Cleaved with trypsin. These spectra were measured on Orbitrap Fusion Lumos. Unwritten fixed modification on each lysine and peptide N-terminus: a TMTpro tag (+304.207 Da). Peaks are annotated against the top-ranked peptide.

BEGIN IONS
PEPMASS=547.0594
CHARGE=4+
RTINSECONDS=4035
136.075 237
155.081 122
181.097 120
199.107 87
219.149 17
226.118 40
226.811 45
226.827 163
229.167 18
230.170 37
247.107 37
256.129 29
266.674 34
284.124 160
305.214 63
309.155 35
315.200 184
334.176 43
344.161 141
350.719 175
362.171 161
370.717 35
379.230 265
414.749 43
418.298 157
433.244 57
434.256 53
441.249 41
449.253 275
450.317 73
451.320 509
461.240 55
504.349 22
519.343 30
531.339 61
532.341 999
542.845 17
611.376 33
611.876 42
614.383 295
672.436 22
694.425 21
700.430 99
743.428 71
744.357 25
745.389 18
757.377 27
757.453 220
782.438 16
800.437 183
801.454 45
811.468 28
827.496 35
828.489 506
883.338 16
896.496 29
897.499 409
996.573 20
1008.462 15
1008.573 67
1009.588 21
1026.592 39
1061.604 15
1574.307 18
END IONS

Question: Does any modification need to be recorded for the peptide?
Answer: Modifications to report: none.

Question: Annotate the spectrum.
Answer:
ion	m/z
immonium Y	136.075
int. PG	155.081
int. PT-H2O	181.097
int. PT	199.107
int. PAG	226.118
int. PGE	284.124
intact tag	305.214
int. PTY-H2O	344.161
int. PTY	362.171
b1	418.298
y5++	449.253
y1	451.320
int. PTYV	461.240
a2	504.349
b2	532.341
y2	614.383
a4	672.436
b4	700.430
y3	743.428
b5	757.453
y4-H2O	782.438
b6-NH3	811.468
b6	828.489
y5	897.499
y6	996.573
b8-H2O	1008.573
b8	1026.592

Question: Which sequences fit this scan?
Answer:
  INPAGAPTYVPGEYK: 99%

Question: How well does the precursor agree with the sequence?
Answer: Calculated m/z 547.0592 implies an error of +0.4 ppm.